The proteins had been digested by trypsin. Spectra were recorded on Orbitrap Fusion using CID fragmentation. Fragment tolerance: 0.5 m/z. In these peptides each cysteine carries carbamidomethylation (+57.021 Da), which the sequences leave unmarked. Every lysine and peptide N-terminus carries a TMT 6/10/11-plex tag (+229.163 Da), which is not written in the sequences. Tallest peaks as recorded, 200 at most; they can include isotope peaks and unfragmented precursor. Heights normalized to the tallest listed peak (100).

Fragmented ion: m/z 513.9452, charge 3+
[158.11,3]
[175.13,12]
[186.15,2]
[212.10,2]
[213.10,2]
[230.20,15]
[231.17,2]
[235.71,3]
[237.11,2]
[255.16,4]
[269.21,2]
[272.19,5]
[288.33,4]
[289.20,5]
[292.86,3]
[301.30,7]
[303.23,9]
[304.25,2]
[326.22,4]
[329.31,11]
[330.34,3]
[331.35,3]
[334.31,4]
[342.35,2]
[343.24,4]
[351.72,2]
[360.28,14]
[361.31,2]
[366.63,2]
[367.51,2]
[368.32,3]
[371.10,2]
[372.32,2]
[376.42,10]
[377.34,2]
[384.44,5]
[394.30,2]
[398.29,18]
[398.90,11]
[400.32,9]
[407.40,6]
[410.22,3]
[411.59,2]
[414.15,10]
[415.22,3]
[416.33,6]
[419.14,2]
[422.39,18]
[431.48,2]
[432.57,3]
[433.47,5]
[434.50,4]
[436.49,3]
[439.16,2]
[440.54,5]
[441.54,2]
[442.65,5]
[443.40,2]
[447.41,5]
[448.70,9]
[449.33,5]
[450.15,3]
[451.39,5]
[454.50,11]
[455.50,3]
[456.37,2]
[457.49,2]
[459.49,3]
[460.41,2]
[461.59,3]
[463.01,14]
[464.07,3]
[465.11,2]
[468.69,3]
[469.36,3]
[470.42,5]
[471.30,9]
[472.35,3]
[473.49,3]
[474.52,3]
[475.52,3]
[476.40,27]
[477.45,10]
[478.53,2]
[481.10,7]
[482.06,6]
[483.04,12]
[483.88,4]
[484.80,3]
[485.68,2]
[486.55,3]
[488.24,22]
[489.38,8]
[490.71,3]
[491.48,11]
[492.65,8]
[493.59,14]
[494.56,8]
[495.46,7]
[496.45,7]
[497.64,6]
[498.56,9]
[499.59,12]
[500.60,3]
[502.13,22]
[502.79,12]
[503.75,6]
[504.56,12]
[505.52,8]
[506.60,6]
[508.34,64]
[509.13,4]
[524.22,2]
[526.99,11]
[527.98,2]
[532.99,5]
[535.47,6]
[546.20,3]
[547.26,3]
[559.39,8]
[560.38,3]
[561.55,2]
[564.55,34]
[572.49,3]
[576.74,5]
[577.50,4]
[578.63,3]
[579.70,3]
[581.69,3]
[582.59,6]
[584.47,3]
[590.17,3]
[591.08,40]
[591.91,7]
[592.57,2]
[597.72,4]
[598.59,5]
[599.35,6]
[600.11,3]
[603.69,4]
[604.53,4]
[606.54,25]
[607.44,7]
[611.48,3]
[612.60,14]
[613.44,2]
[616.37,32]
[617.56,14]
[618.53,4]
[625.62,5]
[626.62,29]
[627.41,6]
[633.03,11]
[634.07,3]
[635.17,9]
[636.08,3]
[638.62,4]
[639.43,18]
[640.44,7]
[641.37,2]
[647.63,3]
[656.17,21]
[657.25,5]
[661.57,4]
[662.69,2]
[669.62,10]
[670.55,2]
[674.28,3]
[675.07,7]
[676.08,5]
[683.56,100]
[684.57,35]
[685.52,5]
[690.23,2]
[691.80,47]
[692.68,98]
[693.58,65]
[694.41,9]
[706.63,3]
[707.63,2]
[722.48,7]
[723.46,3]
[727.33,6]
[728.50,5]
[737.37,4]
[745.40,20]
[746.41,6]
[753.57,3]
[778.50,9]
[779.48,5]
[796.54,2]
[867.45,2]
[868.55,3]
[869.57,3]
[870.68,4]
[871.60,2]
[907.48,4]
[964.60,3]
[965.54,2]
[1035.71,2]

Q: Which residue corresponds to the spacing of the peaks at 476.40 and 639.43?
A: The spacing comes out at 163.03. That corresponds to tyrosine (Y), residue mass 163.06.

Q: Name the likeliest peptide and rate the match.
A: VFYREGAQANR
Estimated probability: 99%

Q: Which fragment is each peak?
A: y1 at 175.13, y2 at 289.20, b1 at 329.31, y3 at 360.28, y3 13C at 361.31, b4 2+ at 398.29, b5 2+ at 463.01, y4-NH3 at 471.30, y4-NH3 13C at 472.35, b2 at 476.40, b2 13C at 477.45, y4 at 488.24, y4 13C at 489.38, b6 2+ at 491.48, parent-H2O 3+ at 508.34, b7 2+ at 526.99, y5 at 559.39, y5 13C at 560.38, b8 2+ at 591.08, y10 2+ at 606.54, y6 at 616.37, y6 13C at 617.56, b9 2+ at 626.62, b3 at 639.43, b3 13C at 640.44, b10 2+ at 683.56, y7 at 745.40, y7 13C at 746.41, b4-NH3 at 778.50, b4-NH3 13C at 779.48